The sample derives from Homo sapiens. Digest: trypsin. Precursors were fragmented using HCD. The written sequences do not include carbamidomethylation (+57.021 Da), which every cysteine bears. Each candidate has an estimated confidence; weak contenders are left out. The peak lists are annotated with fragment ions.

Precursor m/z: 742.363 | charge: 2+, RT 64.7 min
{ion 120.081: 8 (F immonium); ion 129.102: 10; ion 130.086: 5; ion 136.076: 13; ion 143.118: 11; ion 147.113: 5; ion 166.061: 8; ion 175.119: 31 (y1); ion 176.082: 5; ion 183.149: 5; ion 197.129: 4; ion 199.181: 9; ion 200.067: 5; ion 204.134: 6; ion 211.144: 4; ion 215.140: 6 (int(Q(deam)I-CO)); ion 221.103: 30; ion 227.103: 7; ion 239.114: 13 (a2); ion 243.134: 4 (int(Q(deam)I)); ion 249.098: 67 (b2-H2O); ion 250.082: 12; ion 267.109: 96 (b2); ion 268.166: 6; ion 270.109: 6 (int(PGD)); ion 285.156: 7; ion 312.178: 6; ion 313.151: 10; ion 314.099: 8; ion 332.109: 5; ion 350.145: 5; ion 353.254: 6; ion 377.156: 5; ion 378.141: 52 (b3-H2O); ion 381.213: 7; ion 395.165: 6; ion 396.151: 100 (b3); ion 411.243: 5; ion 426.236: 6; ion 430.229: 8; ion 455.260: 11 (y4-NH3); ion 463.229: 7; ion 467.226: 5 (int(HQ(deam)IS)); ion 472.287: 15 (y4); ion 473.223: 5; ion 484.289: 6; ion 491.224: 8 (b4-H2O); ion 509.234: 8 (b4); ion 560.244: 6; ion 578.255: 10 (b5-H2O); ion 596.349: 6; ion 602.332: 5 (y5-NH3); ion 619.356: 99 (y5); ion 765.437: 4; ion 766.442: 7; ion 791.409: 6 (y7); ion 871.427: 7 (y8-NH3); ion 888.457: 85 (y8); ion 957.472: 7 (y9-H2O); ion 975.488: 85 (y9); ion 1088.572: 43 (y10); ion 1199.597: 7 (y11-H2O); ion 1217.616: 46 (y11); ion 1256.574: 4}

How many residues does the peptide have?
13 residues.

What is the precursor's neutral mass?
Subtract 1.00728 from the m/z and multiply the result by 2: 1482.711 Da.

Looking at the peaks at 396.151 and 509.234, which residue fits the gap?
The gap amounts to 113.083; the matching residue is leucine or isoleucine (L/I) at residue mass 113.084.

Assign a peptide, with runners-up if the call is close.
EHQ(deam)ISPGDFPSLR (prob. 99%)

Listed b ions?
b2, b3 and b4.

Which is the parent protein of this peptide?
EH domain-containing protein 1 (EHD1, Q9H4M9), residues 345 to 357.

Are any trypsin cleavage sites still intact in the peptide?
Missed cleavages: none.

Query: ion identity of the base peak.
For m/z 396.151, the assignment is b3: the first 3 residues (EHQ), charge 1+.